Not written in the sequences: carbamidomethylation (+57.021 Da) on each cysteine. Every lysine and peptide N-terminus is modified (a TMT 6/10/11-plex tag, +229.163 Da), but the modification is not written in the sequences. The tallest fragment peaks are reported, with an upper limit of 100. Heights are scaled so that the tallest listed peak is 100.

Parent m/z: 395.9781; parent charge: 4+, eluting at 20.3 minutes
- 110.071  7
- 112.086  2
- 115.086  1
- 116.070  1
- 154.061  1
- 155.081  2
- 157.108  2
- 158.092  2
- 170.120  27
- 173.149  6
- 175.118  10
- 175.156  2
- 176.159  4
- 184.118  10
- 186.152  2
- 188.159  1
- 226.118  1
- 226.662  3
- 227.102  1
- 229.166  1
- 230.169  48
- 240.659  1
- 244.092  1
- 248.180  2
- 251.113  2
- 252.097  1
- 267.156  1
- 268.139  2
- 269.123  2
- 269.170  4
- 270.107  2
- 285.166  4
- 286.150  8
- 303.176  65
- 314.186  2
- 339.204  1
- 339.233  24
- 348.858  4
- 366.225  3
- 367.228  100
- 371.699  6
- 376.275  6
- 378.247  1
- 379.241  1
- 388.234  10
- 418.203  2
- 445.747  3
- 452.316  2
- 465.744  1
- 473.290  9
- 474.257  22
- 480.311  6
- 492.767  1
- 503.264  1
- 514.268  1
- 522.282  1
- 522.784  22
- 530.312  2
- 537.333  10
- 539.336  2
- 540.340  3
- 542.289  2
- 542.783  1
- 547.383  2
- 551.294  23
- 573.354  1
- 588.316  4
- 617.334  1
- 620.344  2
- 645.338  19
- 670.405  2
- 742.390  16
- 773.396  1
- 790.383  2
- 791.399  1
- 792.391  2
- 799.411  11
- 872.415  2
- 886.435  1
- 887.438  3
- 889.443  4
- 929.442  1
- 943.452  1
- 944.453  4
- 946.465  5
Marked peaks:
- 175.118: y1 +R
- 303.176: y2 +Q
- 418.203: y3 +D
- 388.234: y4++ +K
- 445.747: y5++ +D
- 474.257: y6++ +G
- 522.784: y7++ +P
- 348.858: y7+++
- 551.294: y8++ +G
- 367.228: b1 +H
- 184.118: b1++
- 480.311: b2 +I
- 240.659: b2++
- 537.333: b3 +G
- 269.170: b3++
- 157.108: y1-H2O
- 158.092: y1-NH3
- 285.166: y2-H2O
- 286.150: y2-NH3
- 465.744: y6-NH3++
- 514.268: y7-NH3++
- 542.289: y8-H2O++
- 542.783: y8-NH3++
- 339.233: a1
- 452.316: a2
- 155.081: internal GP
- 244.092: internal DQ
- 270.107: internal PGD
- 473.290: internal DK
- 530.312: internal GDK
- 588.316: internal DKD
- 645.338: internal GDKD
- 742.390: internal PGDKD
- 110.071: Imm-H
- 112.086: Imm-R-NH3
- 230.169: whole tag
Proposed peptide: HIGPGDKDQR
Chance of being right: 99%
Elemental formula: C62[13C]8H115N19[15N]2O20 | Calculated monoisotopic mass: 1579.8836 Da | Precursor error: -0.2 ppm | Share of listed intensity explained: 76% | Bonds covered: 9 of 9 | Protein: Glycine cleavage system P protein (GLDC, A0ABI7X759) | Position in protein: 66-75 | Taxon: Felis catus | Residues whose order the peaks leave open: none

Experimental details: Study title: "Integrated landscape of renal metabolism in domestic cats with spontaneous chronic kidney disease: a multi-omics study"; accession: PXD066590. Sample source (organism): Felis catus. Proteolysis: trypsin. The spectra were recorded on Orbitrap Fusion Lumos.